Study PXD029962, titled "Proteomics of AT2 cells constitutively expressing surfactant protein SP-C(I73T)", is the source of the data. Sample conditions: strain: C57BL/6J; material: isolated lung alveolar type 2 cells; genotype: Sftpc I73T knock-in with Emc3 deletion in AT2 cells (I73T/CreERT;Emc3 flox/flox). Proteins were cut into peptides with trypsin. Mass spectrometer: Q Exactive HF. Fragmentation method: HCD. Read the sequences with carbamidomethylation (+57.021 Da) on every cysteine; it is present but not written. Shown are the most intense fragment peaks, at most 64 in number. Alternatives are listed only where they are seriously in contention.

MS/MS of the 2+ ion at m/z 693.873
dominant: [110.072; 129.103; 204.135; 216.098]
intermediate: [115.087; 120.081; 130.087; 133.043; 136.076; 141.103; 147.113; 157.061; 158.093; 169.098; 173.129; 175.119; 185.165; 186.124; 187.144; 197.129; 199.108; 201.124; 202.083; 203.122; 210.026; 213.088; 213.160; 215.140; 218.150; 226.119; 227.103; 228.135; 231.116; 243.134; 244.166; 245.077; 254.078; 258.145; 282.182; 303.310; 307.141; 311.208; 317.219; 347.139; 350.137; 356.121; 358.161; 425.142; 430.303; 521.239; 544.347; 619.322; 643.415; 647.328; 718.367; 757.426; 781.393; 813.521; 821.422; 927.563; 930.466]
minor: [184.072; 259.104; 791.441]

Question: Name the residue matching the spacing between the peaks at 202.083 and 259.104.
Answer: A residue mass of 57.021, that of glycine (G), matches the observed gap of 57.021.

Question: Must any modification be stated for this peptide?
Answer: No, nothing to report.

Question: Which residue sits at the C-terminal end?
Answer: Lysine (K)

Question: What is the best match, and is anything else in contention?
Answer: SGGGNSNGLVGGLLGK
Probability correct: 99%

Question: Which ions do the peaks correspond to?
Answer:
  129.10 y1-18
  130.09 y1-17
  147.11 y1
  184.07 b3-18
  186.12 y2-18
  202.08 b3
  204.14 y2
  228.14 int GGL
  259.10 b4
  317.22 y3
  356.12 b5-17
  430.30 y4
  544.35 y6
  643.42 y7
  813.52 y9
  927.56 y10

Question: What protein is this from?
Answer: BPI fold-containing family A member 1 (Bpifa1, P97361), residues 104 to 119.

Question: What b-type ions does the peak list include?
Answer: b3 and b4.

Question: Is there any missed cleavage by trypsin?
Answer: None.

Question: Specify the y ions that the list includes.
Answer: y1, y2, y3, y4, y6, y7, y9 and y10.